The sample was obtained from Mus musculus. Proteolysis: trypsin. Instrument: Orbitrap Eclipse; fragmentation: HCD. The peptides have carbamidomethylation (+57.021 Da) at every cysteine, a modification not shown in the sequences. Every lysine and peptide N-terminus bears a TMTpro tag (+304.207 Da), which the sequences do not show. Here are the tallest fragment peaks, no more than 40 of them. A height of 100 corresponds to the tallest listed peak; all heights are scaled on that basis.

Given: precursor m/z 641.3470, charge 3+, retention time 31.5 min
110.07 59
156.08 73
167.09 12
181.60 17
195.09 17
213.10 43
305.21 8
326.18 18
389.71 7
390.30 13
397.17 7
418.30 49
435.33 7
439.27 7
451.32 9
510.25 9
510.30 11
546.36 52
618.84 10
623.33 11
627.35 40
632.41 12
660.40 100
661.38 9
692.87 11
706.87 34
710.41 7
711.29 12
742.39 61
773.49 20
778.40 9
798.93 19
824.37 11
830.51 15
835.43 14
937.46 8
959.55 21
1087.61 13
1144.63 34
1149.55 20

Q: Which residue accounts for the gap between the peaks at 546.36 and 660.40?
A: The peaks are 114.04 apart, matching asparagine (N) with residue mass 114.04.

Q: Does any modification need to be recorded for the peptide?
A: Negative.

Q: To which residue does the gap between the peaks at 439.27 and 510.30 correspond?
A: For a gap of 71.03, the match is alanine (A), with residue mass 71.04.

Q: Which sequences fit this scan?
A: IQNIGEQGHMALLGH - almost certain, 99%

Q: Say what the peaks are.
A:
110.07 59 immonium H
156.08 73 y(1)
167.09 12 unknown
181.60 17 unknown
195.09 17 y(2)-H2O
213.10 43 y(2)
305.21 8 intact tag
326.18 18 y(3)
389.71 7 y(7)²⁺
390.30 13 a(1)
397.17 7 internal-GHMA
418.30 49 b(1)
435.33 7 unknown
439.27 7 y(4)
451.32 9 unknown
510.25 9 unknown
510.30 11 y(5)
546.36 52 b(2)
618.84 10 unknown
623.33 11 unknown
627.35 40 unknown
632.41 12 a(3)
660.40 100 b(3)
661.38 9 unknown
692.87 11 unknown
706.87 34 b(10)²⁺
710.41 7 unknown
711.29 12 unknown
742.39 61 b(11)²⁺
773.49 20 b(4)
778.40 9 y(7)
798.93 19 b(12)²⁺
824.37 11 unknown
830.51 15 b(5)
835.43 14 y(8)
937.46 8 unknown
959.55 21 b(6)
1087.61 13 b(7)
1144.63 34 b(8)
1149.55 20 y(11)

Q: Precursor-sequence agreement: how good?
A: theoretical_mz=641.3461; error=+1.4 ppm.

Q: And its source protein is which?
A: Pyridoxal-dependent decarboxylase domain-containing protein 1 (Pdxdc1, Q99K01), residues 82 to 96.

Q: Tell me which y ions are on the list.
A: y1, y2, y3, y4, y5, y7, y8 and y11.